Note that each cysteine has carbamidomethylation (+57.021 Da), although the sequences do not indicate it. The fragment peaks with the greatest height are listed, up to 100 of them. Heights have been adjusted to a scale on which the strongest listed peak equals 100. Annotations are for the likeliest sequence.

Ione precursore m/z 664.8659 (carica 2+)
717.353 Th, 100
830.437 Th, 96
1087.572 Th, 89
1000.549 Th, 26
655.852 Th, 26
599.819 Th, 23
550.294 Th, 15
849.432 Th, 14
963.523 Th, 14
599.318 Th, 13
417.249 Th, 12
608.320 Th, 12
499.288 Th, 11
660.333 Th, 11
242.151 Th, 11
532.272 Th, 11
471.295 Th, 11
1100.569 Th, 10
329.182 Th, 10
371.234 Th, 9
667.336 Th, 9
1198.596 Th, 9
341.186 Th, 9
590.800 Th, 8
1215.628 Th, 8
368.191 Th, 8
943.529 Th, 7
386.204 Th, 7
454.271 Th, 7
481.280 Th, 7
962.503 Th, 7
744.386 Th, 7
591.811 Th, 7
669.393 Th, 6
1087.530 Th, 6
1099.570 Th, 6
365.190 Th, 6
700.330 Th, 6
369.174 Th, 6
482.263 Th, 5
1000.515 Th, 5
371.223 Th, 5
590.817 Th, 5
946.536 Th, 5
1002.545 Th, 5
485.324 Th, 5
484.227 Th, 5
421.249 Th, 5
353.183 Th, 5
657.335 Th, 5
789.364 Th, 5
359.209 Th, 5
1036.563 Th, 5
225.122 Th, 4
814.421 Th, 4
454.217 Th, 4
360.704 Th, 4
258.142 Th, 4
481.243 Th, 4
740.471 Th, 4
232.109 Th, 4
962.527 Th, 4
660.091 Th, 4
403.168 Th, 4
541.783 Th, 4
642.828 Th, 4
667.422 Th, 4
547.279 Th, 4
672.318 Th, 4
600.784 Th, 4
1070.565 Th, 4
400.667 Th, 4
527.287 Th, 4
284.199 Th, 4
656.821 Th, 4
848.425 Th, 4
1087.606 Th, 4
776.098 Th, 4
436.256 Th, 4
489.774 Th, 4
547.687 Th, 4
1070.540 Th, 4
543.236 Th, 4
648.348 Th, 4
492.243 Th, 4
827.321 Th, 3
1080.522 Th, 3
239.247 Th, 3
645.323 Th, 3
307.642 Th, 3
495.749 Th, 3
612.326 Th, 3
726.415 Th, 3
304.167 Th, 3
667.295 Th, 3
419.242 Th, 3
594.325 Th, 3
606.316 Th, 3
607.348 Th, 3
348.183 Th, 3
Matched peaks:
b(2)-NH3: 225.122
b(2): 242.151
int GII: 284.199
b(3): 329.182
b(4)-H2O: 368.191
b(4)-NH3: 369.174
b(4): 386.204
y(3): 417.249
a(5): 471.295
b(5)-H2O: 481.280
b(5)-NH3: 482.263
b(5): 499.288
y(4): 532.272
y(11)-H2O^2: 599.318
y(11)^2: 608.320
prec-H2O^2: 655.852
y(5): 660.333
b(7): 669.393
y(6)-NH3: 700.330
y(6): 717.353
y(7): 830.437
y(8): 943.529
y(9): 1000.549
y(10)-NH3: 1070.540
y(10): 1087.572
y(11)-NH3: 1198.596
y(11): 1215.628
Assignment: IQSGIIGQDLER (confidence 0.99)
Modifications: none | Precursor error: +5.8 ppm | Matched intensity: 57% | Neutral mass: 1327.717 Da

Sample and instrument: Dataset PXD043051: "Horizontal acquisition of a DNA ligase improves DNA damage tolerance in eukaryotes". In terms of species, the sample is from Adineta vaga. Protein cleavage by trypsin. The data come from timsTOF Pro.